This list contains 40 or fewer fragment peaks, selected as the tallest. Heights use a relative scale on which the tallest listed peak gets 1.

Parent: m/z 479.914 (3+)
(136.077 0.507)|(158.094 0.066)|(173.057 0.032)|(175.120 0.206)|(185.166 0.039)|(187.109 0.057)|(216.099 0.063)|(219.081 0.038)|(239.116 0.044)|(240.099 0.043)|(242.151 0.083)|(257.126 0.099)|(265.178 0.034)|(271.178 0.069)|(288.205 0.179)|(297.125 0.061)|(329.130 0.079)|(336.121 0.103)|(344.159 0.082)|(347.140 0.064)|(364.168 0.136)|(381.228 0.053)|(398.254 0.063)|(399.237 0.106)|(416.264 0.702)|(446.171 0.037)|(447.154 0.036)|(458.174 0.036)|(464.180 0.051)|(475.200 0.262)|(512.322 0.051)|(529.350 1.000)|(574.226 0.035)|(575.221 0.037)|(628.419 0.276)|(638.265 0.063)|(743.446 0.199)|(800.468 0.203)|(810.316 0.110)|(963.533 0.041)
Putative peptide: MSQQYGDVLQIR - 99%
Mods: none; Share of listed intensity explained: 89%; Protein: Cytochrome P450 1A1 (CYP1A1, P04798); Position in protein: 66-77; Species: Homo sapiens; Measured neutral mass: 1436.720 Da
Annotated peaks: y1 = 175.120, y2 = 288.205, y3 = 416.264, y4 = 529.350, y4²⁺ = 265.178, y5 = 628.419, y6 = 743.446, y7 = 800.468, y8 = 963.533, b2 = 219.081, b3 = 347.140, b4 = 475.200, b5 = 638.265, b7 = 810.316, y1-NH3 = 158.094, y2-NH3 = 271.178, y3-H2O = 398.254, y3-NH3 = 399.237, y4-NH3 = 512.322, b3-H2O = 329.130, b4-NH3 = 458.174, internal GD = 173.057, internal SQ = 216.099, internal LQ = 242.151, internal QQ = 257.126, internal YGD = 336.121, internal SQQ = 344.159, internal QYGD = 464.180, imm Y = 136.077

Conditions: The biological source of the sample is Homo sapiens. enzyme=trypsin. Dissociation method: HCD.